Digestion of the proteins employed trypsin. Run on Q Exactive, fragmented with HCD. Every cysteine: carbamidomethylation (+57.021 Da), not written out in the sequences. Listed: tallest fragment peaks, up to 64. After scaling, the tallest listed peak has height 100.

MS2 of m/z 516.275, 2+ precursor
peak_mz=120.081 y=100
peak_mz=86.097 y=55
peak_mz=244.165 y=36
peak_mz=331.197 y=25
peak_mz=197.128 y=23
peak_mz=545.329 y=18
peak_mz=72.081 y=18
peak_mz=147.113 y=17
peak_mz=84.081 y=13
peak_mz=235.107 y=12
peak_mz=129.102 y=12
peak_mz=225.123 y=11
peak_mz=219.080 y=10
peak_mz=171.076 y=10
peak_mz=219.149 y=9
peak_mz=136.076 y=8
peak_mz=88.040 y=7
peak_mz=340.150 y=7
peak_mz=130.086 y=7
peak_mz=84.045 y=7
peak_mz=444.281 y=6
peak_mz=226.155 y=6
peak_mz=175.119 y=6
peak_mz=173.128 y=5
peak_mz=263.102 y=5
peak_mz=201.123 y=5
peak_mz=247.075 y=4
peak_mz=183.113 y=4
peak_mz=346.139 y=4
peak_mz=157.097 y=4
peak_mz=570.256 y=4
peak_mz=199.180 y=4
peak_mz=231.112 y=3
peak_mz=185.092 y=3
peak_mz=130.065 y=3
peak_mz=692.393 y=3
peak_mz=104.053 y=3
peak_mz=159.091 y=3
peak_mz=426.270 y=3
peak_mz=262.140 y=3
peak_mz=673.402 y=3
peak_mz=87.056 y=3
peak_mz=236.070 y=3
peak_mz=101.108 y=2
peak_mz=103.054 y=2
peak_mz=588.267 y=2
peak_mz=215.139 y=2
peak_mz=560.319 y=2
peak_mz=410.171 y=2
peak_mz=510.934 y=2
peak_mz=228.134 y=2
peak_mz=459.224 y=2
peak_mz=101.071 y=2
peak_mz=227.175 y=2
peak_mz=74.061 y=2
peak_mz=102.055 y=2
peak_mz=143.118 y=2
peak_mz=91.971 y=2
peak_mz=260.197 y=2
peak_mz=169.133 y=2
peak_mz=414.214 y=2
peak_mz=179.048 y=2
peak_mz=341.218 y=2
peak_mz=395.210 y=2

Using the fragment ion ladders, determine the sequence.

Precursor at m/z 516.275 and 2+, hence neutral mass 1030.535 Da.

y series (read from the C-terminus; start 19.018, water plus a proton):
y1 147.113: +128.095 = K
y2 244.165: +97.052 = P
y3 331.197: +87.032 = S
y4 444.281: +113.084 = L/I
y5 545.329: +101.048 = T
y6 692.393: +147.064 = F
MH+ minus the last y ion: 339.15 = a gap (residues unknown)

b ladder as read from the N-terminus, with a proton (1.007) as the base:
b(n) 225.123: +224.116 = a gap (residues unknown)
b(n) 340.150: +115.027 = D
b(n) 588.267: +248.117 = a gap consistent with F + T

These steps get as far as <gap 224.116>DFTLSPK, leaving the gaps open. Read L as L or I.

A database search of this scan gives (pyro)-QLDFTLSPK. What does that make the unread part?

224.116: (pyro)-QL, 224.116 by calculation
Calculated mass 1030.534 Da; observed 1030.535 Da.

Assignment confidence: near certain, 99%
Ion assignments:
74.06 → immonium T
84.05 → a(1)
84.08 → immonium K-NH3
86.10 → immonium L/I
88.04 → immonium D
101.07 → immonium Q
101.11 → immonium K
120.08 → immonium F
129.10 → y(1)-H2O
130.09 → y(1)-NH3
147.11 → y(1)
157.10 → SP-CO internal
173.13 → LS-CO internal
183.11 → LS-H2O internal
185.09 → SP internal
197.13 → a(2)
201.12 → LS internal
215.14 → TL internal
225.12 → b(2)
226.16 → y(2)-H2O
235.11 → DF-CO internal
244.17 → y(2)
263.10 → DF internal
331.20 → y(3)
340.15 → b(3)
395.21 → y(7)-H2O 2+
426.27 → y(4)-H2O
444.28 → y(4)
545.33 → y(5)
570.26 → b(5)-H2O
588.27 → b(5)
692.39 → y(6)